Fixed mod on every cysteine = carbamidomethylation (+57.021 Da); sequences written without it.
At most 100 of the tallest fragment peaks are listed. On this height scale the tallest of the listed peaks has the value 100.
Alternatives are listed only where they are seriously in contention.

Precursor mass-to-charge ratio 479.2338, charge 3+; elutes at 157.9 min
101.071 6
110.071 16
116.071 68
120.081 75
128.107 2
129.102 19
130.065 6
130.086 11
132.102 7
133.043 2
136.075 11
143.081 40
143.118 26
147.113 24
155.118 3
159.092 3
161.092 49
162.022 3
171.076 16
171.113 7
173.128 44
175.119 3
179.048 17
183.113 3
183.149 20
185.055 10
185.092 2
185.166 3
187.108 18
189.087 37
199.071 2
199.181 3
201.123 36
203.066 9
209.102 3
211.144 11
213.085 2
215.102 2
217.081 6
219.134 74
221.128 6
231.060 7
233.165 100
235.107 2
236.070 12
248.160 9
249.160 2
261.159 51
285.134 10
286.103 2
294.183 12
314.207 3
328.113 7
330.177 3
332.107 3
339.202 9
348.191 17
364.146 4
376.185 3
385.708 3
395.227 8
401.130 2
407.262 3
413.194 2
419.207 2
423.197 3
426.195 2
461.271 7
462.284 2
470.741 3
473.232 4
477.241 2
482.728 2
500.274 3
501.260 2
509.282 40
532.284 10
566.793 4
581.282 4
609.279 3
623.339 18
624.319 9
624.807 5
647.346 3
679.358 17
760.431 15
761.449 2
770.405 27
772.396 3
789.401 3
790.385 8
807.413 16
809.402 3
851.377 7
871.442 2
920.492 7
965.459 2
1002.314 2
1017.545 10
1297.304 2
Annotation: 147.113 (y1) | 248.160 (y2) | 395.227 (y3) | 532.284 (y4) | 679.358 (y5) | 807.413 (y6) | 920.492 (y7) | 1017.545 (y8) | 509.282 (y8 2+) | 566.793 (y9 2+) | 189.087 (b2) | 129.102 (y1-H2O) | 130.086 (y1-NH3) | 116.071 (y2-NH3 2+) | 789.401 (y6-H2O) | 790.385 (y6-NH3) | 500.274 (y8-H2O 2+) | 171.076 (b2-H2O) | 286.103 (b3-H2O) | 401.130 (b4-H2O) | 161.092 (a2) | 473.232 (p-H2O 3+) | 328.113 (internal DDP) | 332.107 (internal TDD) | 339.202 (internal PLQ) | 413.194 (internal QFH) | 101.071 (Imm-Q) | 110.071 (Imm-H) | 120.081 (Imm-F)
Ranking:
* STDDPLQFHFTK | firm
Elemental formula: C65H94N16O21 | Error: +1.1 ppm | Backbone bonds with an ion: 10 of 11 | Protein match: AMP deaminase 2 (AMPD2, Q01433) | Position in protein: 708-719 | Neutral mass: 1434.680 Da | Residues the ladder does not order: S1-T2

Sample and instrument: The sample material stems from Homo sapiens. Sample details: material: peripheral blood mononuclear cell nuclear extract; treatment: none (nuclear proteome); extract: nuclear extract, FASP digest; method: label-free, SAX fractionation; fraction: SAX pH 8. Fragment ions were generated by HCD.